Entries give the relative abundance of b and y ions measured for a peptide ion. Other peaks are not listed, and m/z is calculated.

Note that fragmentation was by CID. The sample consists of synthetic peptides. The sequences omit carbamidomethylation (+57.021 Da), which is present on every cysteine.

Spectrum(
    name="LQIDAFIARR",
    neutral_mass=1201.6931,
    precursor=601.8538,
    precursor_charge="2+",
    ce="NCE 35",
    masses=np.array([175.119,242.150,331.220,355.234,367.227,402.257,424.741,470.261,481.283,515.341,541.298,545.312,662.410,688.366,733.447,848.474,961.558,1028.589]),
    heights=np.array([5,13,3,2,100,4,6,7,8,8,1,3,3,1,18,4,3,17]),
    assignment=["y(1)","b(2)","y(2)","b(3)","y(6)++","y(3)","y(7)++","b(4)","y(8)++","y(4)","b(5)","y(9)++","y(5)","b(6)","y(6)","y(7)","y(8)","b(9)"]
)

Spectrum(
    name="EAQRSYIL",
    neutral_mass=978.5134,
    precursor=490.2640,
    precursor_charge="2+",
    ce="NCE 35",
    masses=np.array([201.087,245.186,329.146,368.175,390.224,408.249,424.717,572.279,651.382,735.342,779.441,848.426,850.478]),
    heights=np.array([1,29,1,11,1,3,100,2,5,35,4,40,1]),
    assignment=["b(2)","y(2)","b(3)","b(6)++","y(6)++","y(3)","b(7)++","b(5)","y(5)","b(6)","y(6)","b(7)","y(7)"]
)

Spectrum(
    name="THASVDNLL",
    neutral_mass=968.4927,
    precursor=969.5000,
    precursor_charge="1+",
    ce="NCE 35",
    masses=np.array([310.151,397.183,496.251,611.278,660.356,725.321,731.393,838.405,868.452]),
    heights=np.array([3,3,2,12,3,15,7,100,1]),
    assignment=["b(3)","b(4)","b(5)","b(6)","y(6)","b(7)","y(7)","b(8)","y(8)"]
)

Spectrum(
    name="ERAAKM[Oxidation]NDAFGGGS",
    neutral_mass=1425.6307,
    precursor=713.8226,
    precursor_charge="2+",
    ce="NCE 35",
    masses=np.array([277.114,286.151,357.188,424.183,428.225,466.716,495.220,500.214,556.320,571.251,575.769,604.280,610.247,632.791,649.301,661.301,703.356,724.290,817.398,871.325,932.425,999.420,1003.463,1070.457,1141.494,1150.531]),
    heights=np.array([5,15,10,45,45,25,60,5,50,15,60,10,25,30,100,65,10,10,40,30,95,15,75,5,10,15]),
    assignment=["y(4)","b(2)","b(3)","y(5)","b(4)","b(8)++","y(6)","y(10)++","b(5)","y(12)++","b(10)++","b(11)++","y(7)","b(12)++","y(13)++","b(13)++","b(6)","y(8)","b(7)","y(9)","b(8)","y(10)","b(9)","y(11)","y(12)","b(10)"]
)

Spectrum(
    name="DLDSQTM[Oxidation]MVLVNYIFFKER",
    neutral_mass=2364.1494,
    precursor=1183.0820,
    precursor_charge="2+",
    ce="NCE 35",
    masses=np.array([432.257,579.325,660.284,726.393,807.319,839.477,853.444,903.968,938.359,1002.541,1011.513,1037.428,1069.026,1116.584,1125.568,1215.652,1249.580,1328.736,1427.805,1526.687,1558.845,1705.880,1806.928]),
    heights=np.array([11,21,7,50,7,25,4,7,7,36,82,29,14,100,43,64,11,100,29,7,25,7,4]),
    assignment=["y(3)","y(4)","b(6)","y(5)","b(7)","y(6)","y(13)++","y(14)++","b(8)","y(7)","y(16)++","b(9)","y(17)++","y(8)","y(18)++","y(9)","b(11)","y(10)","y(11)","b(13)","y(12)","y(13)","y(14)"]
)